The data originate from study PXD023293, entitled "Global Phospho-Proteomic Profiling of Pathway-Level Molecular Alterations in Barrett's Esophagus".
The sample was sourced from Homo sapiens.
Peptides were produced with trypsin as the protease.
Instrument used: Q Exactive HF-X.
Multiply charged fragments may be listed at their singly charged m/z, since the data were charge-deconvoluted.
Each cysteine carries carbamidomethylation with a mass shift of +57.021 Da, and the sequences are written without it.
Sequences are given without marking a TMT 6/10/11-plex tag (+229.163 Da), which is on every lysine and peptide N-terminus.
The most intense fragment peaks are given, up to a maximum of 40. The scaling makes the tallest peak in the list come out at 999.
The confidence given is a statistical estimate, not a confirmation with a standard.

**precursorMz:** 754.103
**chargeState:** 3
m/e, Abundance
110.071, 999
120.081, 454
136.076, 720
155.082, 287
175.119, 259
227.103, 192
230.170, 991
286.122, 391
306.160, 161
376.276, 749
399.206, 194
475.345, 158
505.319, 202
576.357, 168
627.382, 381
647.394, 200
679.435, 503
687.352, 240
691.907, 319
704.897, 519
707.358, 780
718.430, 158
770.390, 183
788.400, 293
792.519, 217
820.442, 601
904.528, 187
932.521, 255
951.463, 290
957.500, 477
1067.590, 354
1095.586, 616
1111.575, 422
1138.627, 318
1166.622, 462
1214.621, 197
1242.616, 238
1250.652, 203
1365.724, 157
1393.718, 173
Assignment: NFSEIHPGMLLIGFVK 0.99
Monoisotopic mass: 2259.2855 Da
Matched intensity: 50%
Fragment matches: y1 at 376.28 | y2 at 475.35 | y4 at 679.44 | y5 at 792.52 | b4 at 707.36 | b5 at 820.44 | b6 at 957.50 | b8 at 1111.58 | b9 at 1242.62 | a9 at 1214.62 | internal PGM at 286.12 | internal PGML at 399.21 | imm. H at 110.07 | imm. F at 120.08 | cleaved tag at 230.17